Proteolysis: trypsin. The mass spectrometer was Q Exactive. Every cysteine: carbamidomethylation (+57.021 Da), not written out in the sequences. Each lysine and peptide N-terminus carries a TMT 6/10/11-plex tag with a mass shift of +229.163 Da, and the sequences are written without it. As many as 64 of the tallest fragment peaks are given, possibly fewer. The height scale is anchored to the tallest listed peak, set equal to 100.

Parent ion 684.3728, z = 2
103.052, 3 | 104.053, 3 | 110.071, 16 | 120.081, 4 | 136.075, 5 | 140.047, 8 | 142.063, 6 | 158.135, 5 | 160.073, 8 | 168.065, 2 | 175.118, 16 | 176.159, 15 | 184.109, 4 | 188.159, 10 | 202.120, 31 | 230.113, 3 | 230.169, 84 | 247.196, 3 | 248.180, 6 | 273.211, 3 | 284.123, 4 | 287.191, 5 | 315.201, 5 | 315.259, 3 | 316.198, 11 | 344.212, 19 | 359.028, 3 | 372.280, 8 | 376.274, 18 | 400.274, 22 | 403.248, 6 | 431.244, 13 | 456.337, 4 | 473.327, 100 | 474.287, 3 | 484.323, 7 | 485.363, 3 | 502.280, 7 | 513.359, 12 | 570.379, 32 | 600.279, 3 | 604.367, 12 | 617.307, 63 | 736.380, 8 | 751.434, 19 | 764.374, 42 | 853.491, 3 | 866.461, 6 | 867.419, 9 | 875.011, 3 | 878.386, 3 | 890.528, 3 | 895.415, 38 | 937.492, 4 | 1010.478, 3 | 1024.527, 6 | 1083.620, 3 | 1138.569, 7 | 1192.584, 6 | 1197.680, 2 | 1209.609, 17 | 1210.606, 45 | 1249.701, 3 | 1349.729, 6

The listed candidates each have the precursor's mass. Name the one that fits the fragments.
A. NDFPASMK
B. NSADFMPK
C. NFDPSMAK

B, that is, NSADFMPK.

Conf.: 0.99
Assignments: 104.053: imm. M, 120.081: imm. F, 230.169: tag ion, 344.212: b(1), 376.274: y(1), 403.248: a(2), 431.244: b(2), 473.327: y(2), 474.287: a(3), 502.280: b(3), 600.279: b(4)-NH3, 604.367: y(3), 617.307: b(4), 736.380: a(5), 751.434: y(4), 764.374: b(5), 866.461: y(5), 867.419: a(6), 878.386: b(6)-NH3, 895.415: b(6), 937.492: y(6), 1024.527: y(7)